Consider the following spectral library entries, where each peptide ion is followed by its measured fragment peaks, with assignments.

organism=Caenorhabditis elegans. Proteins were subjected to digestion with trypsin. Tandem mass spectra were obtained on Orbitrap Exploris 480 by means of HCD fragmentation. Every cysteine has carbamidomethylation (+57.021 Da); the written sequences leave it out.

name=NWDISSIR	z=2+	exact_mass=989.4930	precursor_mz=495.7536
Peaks
120.080/31
129.102/7
130.064/17
130.085/4
142.061/10
147.112/5
157.096/22
159.091/26 "imm. W"
169.075/5
170.060/4
175.118/17 "y1"
185.091/15
199.106/16
201.123/5 "internal IS"
217.133/7
227.101/6
239.080/5
256.108/11
261.157/5
273.133/54 "a2"
284.101/9 "b2-NH3"
301.128/14 "b2"
375.234/10 "y3"
416.153/6 "b3"
430.218/7 "y7-NH3^2"
443.739/5
452.746/20
458.304/11
462.265/46 "y4"
478.725/12
487.242/10 "precursor-NH3^2"
573.336/10
575.349/41 "y5"
630.847/5
660.363/37
690.374/100 "y6"
734.440/4
807.432/36
876.447/5 "y7"
886.438/24
//
ID confidence: 0.99

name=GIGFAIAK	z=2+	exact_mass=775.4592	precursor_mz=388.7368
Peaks
120.080/11 "imm. F"
129.102/7 "y1-H2O"
130.086/3 "y1-NH3"
136.075/1
143.117/100 "a2"
147.112/7 "y1"
157.133/2
171.112/12 "b2"
171.304/1
173.128/3
175.118/2
177.102/4 "internal GF-CO"
200.139/2 "a3"
201.123/1 "y2-NH3"
205.096/7 "internal GF"
205.700/1
218.149/16 "y2"
228.134/2 "b3"
231.112/1
243.114/1
243.144/4
276.133/24 "internal GFA"
302.149/1
303.132/1
315.175/1
331.234/5 "y3"
347.168/5
361.221/3
379.728/2 "precursor-H2O^2"
383.193/1
383.527/2
402.268/6 "y4"
410.204/1
432.260/2
460.254/3
485.281/6
549.331/5 "y5"
606.358/45 "y6"
//
ID confidence: 0.99